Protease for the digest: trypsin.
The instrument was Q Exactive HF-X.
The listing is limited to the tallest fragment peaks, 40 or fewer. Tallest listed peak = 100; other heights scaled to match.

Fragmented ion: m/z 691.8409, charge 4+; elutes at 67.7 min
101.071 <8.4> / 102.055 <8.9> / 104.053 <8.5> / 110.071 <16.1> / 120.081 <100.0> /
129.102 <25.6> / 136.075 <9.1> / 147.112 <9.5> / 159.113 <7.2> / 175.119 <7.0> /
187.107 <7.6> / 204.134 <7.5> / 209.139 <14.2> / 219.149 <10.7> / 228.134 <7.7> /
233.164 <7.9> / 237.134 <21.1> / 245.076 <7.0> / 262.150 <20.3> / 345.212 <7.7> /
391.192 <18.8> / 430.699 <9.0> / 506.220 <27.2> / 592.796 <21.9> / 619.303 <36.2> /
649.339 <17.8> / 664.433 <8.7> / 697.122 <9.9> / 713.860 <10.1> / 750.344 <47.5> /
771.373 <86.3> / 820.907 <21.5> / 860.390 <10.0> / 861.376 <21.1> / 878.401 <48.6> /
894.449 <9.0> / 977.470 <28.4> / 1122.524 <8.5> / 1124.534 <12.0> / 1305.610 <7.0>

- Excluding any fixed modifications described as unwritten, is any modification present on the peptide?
  No modification to report.

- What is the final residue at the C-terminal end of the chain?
  R, that is, arginine.

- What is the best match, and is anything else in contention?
  HVFKLQGMENLEDVFVQMLDESR - very strong, 99%

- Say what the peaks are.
  175.119: y1
262.150: y2
391.192: y3
506.220: y4
619.303: y5
750.344: y6
878.401: y7
977.470: y8
1124.534: y9
237.134: b2
592.796: b10(2+)
649.339: b11(2+)
713.860: b12(2+)
771.373: b13(2+)
820.907: b14(2+)
894.449: b15(2+)
860.390: y7-H2O
861.376: y7-NH3
430.699: y7-H2O(2+)
209.139: a2
228.134: internal-NL
245.076: internal-ED
101.071: immonium Q
102.055: immonium E
104.053: immonium M
110.071: immonium H
120.081: immonium F

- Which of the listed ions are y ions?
  y1, y2, y3, y4, y5, y6, y7, y8 and y9.

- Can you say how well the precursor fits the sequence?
  The expected m/z is 691.8413, making the error -0.6 ppm.

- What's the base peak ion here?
  You are looking at immonium F at m/z 120.081, which corresponds to the immonium ion of phenylalanine.

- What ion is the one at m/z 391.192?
  The signal at m/z 391.192 is annotated y3: the last 3 residues (ESR), charge 1+.